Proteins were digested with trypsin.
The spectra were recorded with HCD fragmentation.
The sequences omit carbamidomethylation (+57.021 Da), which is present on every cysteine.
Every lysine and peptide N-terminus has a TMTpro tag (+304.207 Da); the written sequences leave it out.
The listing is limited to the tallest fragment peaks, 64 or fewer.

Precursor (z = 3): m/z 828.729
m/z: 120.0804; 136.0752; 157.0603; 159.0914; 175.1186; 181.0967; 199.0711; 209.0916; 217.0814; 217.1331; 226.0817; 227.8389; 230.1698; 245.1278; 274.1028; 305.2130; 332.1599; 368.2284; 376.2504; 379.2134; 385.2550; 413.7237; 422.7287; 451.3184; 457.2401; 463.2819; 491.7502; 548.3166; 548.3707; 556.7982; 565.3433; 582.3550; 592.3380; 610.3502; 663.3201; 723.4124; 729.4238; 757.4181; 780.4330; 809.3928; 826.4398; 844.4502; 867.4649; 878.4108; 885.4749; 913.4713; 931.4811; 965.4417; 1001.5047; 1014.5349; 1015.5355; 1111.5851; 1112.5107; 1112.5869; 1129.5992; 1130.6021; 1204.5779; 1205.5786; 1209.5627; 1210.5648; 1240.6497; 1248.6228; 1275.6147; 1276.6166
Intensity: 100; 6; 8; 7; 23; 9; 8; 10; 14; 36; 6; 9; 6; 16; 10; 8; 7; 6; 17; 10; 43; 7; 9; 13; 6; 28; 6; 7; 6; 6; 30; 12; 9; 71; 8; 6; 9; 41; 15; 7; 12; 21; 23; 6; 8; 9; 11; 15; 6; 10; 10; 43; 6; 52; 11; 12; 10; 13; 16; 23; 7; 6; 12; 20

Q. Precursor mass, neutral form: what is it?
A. It is 2483.165 Da, since (m/z − 1.00728) × 3 gives that value.

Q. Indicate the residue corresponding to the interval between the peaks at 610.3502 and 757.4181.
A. The two peaks differ by 147.0679; this matches phenylalanine (F), residue mass 147.0684.

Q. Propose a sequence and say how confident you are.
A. ASFFSSSEGAPFSGSAPT[+79.9663]PLR
P(correct): 99%

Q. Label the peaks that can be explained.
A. 175.1186 (y(1)), 385.2550 (y(3)), 663.3201 (y(5)), 332.1599 (y(5)(2+)), 878.4108 (y(8)), 965.4417 (y(9)), 1112.5107 (y(10)), 1209.5627 (y(11)), 376.2504 (b(1)), 463.2819 (b(2)), 610.3502 (b(3)), 757.4181 (b(4)), 844.4502 (b(5)), 931.4811 (b(6)), 1204.5779 (b(9)), 1275.6147 (b(10)), 368.2284 (y(3)-NH3), 565.3433 (y(5)-H3PO4), 723.4124 (y(7)-H3PO4), 780.4330 (y(8)-H3PO4), 867.4649 (y(9)-H3PO4), 1014.5349 (y(10)-H3PO4), 1111.5851 (y(11)-H3PO4), 592.3380 (b(3)-H2O), 826.4398 (b(5)-H2O), 913.4713 (b(6)-H2O), 582.3550 (a(3)), 729.4238 (a(4)), 199.0711 (internal SE-H2O), 217.0814 (internal SE), 217.1331 (internal PF-CO), 245.1278 (internal PF), 274.1028 (internal SEG), 120.0804 (imm(F)), 305.2130 (intact tag), 1015.5355 (y(10)-H3PO4 iso1), 1112.5869 (y(11)-H3PO4 iso1), 1205.5786 (b(9) iso1), 1210.5648 (y(11) iso1)